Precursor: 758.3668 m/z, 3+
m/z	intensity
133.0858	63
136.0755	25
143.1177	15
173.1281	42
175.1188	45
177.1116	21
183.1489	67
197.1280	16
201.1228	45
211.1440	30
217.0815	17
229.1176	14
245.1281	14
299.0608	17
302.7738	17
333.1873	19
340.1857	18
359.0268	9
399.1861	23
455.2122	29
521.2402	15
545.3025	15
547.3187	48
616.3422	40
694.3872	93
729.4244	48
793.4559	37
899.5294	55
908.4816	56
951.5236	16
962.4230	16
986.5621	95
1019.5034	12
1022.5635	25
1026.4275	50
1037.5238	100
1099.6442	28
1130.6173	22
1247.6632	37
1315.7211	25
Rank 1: DM[Oxidation]DKPFLM[Dioxidation]PIEDVFTITGR (30%) or DMDKP[Oxidation]FLM[Dioxidation]PIEDVFTITGR (5%) or other (65%)
Assigned peaks (top candidate): 1037.5238 -> y9, 694.3872 -> y6, 908.4816 -> y8, 1026.4275 -> b8, 547.3187 -> y5, 175.1188 -> y1, 793.4559 -> y7, 1247.6632 -> y11, 455.2122 -> internal-PIED, 333.1873 -> y3, 340.1857 -> internal-PIE, 962.4230 -> b8-64, 521.2402 -> internal-PFLM[Dioxidation]

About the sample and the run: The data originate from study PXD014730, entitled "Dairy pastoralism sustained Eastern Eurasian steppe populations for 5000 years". Sample conditions: organism: Homo sapiens (ancient); material: dental calculus; extract: demineralized, SP3 protein extraction. For digestion, trypsin was used. The peptides were measured on Q Exactive.